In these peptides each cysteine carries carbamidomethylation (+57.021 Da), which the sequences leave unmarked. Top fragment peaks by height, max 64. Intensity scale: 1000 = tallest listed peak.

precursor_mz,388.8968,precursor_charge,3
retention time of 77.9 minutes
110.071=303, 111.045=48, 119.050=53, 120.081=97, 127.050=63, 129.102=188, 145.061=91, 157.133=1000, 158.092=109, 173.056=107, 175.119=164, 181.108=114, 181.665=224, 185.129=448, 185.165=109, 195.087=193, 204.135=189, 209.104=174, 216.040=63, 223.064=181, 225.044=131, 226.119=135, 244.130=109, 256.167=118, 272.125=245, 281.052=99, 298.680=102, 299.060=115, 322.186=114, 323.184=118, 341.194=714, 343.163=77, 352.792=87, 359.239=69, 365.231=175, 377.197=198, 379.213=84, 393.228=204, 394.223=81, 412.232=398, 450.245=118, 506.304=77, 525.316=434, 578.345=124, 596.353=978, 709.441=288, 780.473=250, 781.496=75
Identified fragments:
204.135: y2 +GK
341.194: y3 +H
412.232: y4 +A
525.316: y5 +L
596.353: y6 +A
298.680: y6 2+
709.441: y7 +I
780.473: y8 +A
173.056: b2 +DG
272.125: b3 +V
129.102: y1-H2O
323.184: y3-H2O
394.223: y4-H2O
145.061: a2
244.130: a3
157.133: internal LA-CO
181.108: internal AH-CO
185.129: internal LA
195.087: internal HG
209.104: internal AH
256.167: internal AIA
322.186: internal LAH
379.213: internal LAHG
393.228: internal ALAH
110.071: Imm-H
Sequence: DGVLAIALAHGK, very strong
Elemental formula: C52H89N15O15
Share of listed intensity explained: 73%
Bond coverage: 9 of 11
Taxon: Mycobacterium tuberculosis

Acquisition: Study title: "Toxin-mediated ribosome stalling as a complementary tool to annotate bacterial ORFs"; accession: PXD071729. organism=Mycobacterium tuberculosis H37Rv. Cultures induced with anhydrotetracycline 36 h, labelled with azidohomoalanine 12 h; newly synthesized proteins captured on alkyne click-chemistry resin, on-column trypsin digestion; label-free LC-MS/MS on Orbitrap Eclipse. Protease used: trypsin. The data come from Orbitrap Eclipse.